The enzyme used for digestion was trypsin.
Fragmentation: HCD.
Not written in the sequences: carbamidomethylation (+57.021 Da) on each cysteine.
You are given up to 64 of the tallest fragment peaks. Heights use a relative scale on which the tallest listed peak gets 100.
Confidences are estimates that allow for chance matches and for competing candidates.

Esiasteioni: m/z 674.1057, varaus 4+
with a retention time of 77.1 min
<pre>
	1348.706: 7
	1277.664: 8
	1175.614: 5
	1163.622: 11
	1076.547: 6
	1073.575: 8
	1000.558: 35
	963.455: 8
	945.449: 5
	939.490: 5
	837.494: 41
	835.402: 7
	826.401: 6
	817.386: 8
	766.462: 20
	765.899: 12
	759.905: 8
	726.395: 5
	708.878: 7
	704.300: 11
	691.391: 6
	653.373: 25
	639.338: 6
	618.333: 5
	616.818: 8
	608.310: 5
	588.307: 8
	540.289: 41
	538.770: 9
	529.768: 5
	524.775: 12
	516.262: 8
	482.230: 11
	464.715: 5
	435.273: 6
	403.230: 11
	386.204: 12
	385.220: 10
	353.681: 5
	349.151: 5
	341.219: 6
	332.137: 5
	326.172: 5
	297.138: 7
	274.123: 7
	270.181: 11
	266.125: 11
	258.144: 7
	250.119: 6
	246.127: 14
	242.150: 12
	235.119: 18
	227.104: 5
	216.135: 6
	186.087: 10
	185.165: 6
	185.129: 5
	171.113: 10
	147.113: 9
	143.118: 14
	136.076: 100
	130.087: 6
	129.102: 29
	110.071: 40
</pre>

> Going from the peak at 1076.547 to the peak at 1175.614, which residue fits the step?
That is a gap of 99.067, so it matches valine (V) (residue mass 99.068).

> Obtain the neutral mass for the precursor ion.
That works out to 2692.394 Da: (m/z − 1.00728) × 4.

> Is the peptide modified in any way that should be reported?
No reportable modification.

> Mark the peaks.
  136.076 imm. Y
  837.494 y7
  540.289 y4
  110.071 imm. H
  1000.558 y8
  129.102 y1-H2O
  653.373 y5
  766.462 y6
  235.119 b2
  143.118 internal GI-CO
  242.150 internal QL
  765.899 b14 2+
  386.204 y3-NH3
  266.125 internal HQ
  1163.622 y9
  270.181 internal LVG
  482.230 b8 2+
  403.230 y3
  186.087 internal AN
  171.113 internal GI
  385.220 y3-H2O
  147.113 y1
  538.770 b9 2+
  759.905 y13 2+
  817.386 b7-H2O
  1277.664 y10
  963.455 b8
  588.307 b10 2+
  616.818 b11 2+
  258.144 y2-NH3
  708.878 b13 2+
  1348.706 y11
  297.138 b5 2+
  835.402 b7
  435.273 internal ALLH
  341.219 internal QLV
  1076.547 b9
  130.087 y1-NH3
  639.338 y10 2+
  332.137 b3-H2O
  945.449 b8-H2O
  529.768 b9-H2O 2+
  349.151 internal ANY
  1175.614 b10
  608.310 b11-NH3 2+
  353.681 b6 2+
  185.129 internal IA

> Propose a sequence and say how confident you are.
1. HPDKDLEQLVGIANYYALLHQQK	very high

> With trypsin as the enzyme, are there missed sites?
The count is 1, after K4.

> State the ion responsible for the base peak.
mz=136.076; ion=imm. Y; description=the immonium ion of tyrosine

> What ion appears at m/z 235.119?
The peak at m/z 235.119 is the ion b2, which here means the first 2 residues (HP), charge 1+.